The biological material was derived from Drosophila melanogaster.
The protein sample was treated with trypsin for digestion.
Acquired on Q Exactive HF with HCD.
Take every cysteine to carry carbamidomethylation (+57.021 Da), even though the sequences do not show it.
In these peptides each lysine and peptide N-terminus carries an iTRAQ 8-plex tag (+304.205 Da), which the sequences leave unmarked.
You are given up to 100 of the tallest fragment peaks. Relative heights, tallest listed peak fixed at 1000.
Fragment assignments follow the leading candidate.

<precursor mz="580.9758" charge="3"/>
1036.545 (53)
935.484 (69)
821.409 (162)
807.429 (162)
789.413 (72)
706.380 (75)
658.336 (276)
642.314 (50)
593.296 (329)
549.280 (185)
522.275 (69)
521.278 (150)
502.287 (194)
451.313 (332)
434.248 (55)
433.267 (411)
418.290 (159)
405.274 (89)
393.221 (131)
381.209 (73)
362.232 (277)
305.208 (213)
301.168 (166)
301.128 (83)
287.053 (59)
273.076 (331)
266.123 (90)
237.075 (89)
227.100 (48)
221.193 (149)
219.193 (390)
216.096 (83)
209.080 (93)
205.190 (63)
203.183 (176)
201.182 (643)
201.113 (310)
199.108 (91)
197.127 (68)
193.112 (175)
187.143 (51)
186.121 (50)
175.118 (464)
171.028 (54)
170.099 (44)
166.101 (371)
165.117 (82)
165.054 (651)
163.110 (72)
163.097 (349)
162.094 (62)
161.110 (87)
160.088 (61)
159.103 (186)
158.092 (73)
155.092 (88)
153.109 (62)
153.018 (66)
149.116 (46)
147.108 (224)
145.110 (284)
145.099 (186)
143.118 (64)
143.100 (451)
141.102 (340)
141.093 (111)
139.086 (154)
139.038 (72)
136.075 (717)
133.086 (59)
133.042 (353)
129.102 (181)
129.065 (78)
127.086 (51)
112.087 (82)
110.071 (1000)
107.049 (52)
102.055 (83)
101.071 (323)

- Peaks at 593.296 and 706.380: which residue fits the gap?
  Peak-to-peak difference 113.084; matches leucine or isoleucine (L/I), residue mass 113.084.

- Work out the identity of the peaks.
  y1 +R	175.118
y3 +FA	393.221
y4 +Q	521.278
y5 +H	658.336
b1 +G	362.232
b2 +A	433.267
b3 +C	593.296
b4 +L	706.380
b5 +T	807.429
y1-NH3	158.092
b5-H2O	789.413
a2	405.274
immonium Q	101.071
immonium H	110.071
immonium R-NH3	112.087
immonium C(cam)	133.042
immonium Y	136.075
intact tag	305.208

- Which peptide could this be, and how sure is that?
  GACLTLYHQFAR, 99%

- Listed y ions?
  y1, y3, y4 and y5.

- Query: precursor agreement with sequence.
  Theory gives m/z 580.9767; the error is then -1.6 ppm.

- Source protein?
  MIP04093p (CG6663-RA, B9EQZ7), residues 308 to 319; number of other genes with the same peptide: 1.